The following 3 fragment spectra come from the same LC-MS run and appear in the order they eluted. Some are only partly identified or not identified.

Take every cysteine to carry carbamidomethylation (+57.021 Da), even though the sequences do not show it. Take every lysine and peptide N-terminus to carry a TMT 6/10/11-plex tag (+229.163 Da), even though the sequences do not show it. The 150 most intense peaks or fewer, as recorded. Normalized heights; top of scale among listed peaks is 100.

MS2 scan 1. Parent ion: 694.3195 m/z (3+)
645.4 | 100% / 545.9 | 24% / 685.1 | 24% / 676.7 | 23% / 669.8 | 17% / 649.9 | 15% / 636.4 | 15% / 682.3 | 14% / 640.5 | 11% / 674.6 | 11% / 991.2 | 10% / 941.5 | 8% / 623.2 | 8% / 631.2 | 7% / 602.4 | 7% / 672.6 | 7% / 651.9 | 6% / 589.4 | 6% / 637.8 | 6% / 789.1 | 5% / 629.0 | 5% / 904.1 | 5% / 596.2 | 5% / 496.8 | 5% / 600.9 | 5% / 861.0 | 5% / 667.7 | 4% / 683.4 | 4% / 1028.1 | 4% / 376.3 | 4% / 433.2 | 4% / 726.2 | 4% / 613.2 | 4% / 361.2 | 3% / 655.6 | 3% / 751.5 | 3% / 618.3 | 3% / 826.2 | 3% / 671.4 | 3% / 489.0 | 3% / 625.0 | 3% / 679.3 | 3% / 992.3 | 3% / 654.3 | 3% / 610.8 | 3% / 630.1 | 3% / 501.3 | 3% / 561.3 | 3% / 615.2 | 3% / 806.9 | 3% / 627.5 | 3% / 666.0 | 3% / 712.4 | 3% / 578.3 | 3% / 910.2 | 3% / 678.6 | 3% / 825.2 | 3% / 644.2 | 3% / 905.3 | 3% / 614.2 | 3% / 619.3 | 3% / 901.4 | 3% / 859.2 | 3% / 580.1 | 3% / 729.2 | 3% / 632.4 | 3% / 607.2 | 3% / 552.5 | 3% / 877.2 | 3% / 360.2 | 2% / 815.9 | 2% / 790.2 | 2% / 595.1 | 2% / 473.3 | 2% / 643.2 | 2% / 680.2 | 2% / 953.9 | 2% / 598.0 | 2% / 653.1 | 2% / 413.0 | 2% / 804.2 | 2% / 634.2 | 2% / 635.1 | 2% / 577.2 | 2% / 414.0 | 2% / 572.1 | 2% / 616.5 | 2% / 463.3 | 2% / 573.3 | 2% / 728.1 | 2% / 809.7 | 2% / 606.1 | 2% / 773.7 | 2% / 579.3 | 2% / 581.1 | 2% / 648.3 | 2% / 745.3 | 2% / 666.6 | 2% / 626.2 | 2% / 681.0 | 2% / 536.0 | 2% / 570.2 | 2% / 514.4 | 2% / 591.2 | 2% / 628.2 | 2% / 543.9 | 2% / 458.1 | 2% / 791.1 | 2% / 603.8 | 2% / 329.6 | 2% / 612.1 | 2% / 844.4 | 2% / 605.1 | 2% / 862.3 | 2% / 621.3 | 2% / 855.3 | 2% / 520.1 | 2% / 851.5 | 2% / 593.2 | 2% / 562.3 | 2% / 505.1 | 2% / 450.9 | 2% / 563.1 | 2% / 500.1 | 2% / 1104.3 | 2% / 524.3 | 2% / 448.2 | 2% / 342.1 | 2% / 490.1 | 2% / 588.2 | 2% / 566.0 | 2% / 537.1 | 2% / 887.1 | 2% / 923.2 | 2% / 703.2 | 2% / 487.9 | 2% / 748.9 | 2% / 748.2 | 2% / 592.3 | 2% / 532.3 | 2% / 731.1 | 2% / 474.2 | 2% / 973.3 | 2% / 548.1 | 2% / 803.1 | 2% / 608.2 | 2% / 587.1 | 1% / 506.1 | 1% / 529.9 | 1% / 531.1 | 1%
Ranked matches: {"MEAEVDSPS(ph)PAPSLGER": 0.85, "MEAEVDS(ph)PSPAPSLGER": 0.10}
The peaks do not settle the modification site.
Peak assignments, assuming the first: 729.2 (y(7)), 826.2 (y(8)), 545.9 (y(10)^2), 789.1 (b(5)), 904.1 (b(6)), 991.2 (b(7)), 676.7 (b(10)^2), 790.2 (b(5) M+1), 905.3 (b(6) M+1)

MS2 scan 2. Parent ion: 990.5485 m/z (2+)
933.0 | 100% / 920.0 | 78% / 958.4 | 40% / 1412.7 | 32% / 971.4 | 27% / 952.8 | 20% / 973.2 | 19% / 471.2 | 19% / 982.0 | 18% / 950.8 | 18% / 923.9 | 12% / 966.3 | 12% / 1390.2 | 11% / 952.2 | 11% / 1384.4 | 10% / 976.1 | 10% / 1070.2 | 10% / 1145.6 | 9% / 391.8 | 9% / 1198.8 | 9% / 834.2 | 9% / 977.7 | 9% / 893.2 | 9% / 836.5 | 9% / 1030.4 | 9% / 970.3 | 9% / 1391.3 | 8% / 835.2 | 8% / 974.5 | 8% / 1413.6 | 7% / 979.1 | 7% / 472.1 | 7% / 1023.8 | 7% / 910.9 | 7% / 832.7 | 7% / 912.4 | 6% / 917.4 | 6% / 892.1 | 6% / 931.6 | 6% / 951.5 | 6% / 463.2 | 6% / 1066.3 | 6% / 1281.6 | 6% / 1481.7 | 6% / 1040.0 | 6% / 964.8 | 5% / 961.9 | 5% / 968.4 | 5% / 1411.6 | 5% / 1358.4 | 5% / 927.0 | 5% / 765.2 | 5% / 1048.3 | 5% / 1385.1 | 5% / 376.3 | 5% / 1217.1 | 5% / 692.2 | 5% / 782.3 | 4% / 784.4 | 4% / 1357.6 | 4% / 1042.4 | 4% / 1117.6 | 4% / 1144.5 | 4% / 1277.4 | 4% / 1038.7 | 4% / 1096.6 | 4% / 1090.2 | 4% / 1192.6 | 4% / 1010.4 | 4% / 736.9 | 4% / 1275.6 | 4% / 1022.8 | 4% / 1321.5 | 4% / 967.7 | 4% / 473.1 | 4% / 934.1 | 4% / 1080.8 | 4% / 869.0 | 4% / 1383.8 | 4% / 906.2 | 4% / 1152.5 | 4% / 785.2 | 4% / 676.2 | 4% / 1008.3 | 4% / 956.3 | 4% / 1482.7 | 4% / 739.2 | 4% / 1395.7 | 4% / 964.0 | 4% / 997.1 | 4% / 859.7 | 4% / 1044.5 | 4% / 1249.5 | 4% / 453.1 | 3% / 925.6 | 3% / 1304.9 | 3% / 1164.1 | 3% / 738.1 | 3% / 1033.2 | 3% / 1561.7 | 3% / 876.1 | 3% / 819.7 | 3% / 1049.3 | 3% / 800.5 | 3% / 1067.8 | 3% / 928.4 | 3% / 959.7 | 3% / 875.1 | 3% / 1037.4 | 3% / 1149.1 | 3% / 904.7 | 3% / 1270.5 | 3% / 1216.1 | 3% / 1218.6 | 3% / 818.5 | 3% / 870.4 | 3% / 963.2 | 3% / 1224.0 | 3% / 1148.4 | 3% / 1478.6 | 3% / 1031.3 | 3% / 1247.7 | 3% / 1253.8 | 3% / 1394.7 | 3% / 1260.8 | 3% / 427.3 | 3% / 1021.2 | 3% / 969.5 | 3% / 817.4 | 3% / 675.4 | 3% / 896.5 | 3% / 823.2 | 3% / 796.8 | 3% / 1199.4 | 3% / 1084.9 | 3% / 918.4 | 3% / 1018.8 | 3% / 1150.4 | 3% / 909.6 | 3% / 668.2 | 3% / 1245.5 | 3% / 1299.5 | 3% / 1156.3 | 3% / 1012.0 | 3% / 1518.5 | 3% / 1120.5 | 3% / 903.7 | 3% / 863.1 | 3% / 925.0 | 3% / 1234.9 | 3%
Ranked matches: {"ATS(ph)PVANGGVLAAVSK": 0.90, "AT(ph)SPVANGGVLAAVSK": 0.10}
The peaks do not settle the modification site.
Peak assignments, assuming the first: 376.3 (y(1)), 463.2 (y(2)), 817.4 (y(6)), 1030.4 (y(9)), 1144.5 (y(10)), 765.2 (b(5)), 836.5 (b(6)), 471.2 (b(3)-H3PO4), 909.6 (b(8)-H3PO4), 966.3 (b(9)-H3PO4), 1145.6 (b(10)-H2O), 1249.5 (b(12)-H3PO4), 472.1 (b(3)-H3PO4 M+1), 1031.3 (y(9) M+1)

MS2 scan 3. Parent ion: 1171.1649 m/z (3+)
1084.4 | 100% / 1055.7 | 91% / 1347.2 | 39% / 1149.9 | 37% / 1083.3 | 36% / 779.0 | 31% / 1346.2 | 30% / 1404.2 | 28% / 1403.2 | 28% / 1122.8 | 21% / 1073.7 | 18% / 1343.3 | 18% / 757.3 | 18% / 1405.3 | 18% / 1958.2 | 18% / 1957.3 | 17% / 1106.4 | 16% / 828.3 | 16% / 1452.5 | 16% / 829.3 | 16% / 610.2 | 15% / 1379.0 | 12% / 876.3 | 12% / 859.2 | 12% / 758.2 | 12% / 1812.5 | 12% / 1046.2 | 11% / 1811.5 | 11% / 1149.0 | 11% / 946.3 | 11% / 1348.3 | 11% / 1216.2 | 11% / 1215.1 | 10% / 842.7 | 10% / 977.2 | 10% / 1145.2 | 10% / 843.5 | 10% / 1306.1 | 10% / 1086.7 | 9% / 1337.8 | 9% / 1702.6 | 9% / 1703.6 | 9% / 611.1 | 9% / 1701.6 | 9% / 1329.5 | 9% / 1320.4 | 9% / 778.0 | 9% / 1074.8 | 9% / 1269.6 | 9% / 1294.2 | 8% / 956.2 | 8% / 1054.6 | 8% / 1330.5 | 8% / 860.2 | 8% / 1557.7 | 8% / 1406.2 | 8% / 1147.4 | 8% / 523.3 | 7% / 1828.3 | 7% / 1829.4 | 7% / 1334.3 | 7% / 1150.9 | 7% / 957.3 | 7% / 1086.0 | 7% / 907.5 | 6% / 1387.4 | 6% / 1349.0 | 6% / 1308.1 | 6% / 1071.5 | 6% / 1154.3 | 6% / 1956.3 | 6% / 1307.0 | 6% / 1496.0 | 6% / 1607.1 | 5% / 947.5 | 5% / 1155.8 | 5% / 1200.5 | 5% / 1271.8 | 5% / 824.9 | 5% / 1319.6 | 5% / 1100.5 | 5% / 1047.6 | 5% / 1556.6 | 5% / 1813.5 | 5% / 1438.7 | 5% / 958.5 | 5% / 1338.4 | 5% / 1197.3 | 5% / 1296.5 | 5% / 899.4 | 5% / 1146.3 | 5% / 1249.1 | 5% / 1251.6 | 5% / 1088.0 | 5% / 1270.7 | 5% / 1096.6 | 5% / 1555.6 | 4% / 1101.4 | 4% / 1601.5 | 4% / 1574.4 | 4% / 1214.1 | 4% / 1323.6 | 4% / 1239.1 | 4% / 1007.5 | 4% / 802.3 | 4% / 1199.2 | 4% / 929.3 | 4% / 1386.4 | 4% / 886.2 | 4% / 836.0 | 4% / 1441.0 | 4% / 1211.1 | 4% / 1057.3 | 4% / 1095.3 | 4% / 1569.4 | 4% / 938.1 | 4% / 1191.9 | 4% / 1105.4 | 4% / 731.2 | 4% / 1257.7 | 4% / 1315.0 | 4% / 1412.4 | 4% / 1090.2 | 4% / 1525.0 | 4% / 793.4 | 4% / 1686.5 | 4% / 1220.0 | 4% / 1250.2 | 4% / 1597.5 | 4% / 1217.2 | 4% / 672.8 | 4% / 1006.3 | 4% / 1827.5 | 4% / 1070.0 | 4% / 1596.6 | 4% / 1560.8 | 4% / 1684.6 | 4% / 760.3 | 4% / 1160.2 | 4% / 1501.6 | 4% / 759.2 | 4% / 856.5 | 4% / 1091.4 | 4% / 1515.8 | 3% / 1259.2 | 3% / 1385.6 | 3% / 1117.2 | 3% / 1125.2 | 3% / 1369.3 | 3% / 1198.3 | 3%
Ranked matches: {"QDEDS(ph)DSEMGPPTEEPEEEDGAAFSFK": 0.70, "QDEDSDS(ph)EMGPPTEEPEEEDGAAFSFK": 0.25}
The peaks do not settle the modification site.
Peak assignments, assuming the first: 523.3 (y(2)), 610.2 (y(3)), 757.3 (y(4)), 828.3 (y(5)), 899.4 (y(6)), 956.2 (y(7)), 1071.5 (y(8)), 1200.5 (y(9)), 1329.5 (y(10)), 1555.6 (y(12)), 1684.6 (y(13)), 842.7 (y(13)^2), 1006.3 (y(16)^2), 1083.3 (y(18)^2), 1149.0 (y(19)^2), 1215.1 (b(8)), 1346.2 (b(9)), 1827.5 (b(14)), 1349.0 (y(23)-H3PO4^2), 1117.2 (b(8)-H3PO4), 1269.6 (b(20)-H2O^2), 1330.5 (y(10) M+1), 1556.6 (y(12) M+1)

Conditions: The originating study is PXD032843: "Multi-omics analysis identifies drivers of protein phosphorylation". Sample species: Mus musculus. Urea lysis, reduction/alkylation, Lys-C/trypsin digestion, TMT16plex (heart, kidney) or TMT11plex (liver) labelling with pooled reference channel, Fe-NTA phosphopeptide enrichment; nanoLC on Orbitrap Eclipse/Lumos, SPS-MS3, FAIMS. Experimental condition: strain: Collaborative Cross strains (mixed in multiplex); material: liver; treatment: fasted 6 hours; extract: Fe-NTA phosphopeptide enrichment; multiplexed samples: male and female mice of 58 Collaborative Cross strains plus pooled reference. The proteins underwent trypsin digestion. Ion dissociation was performed by CID. Fragment tolerance: 0.5 m/z.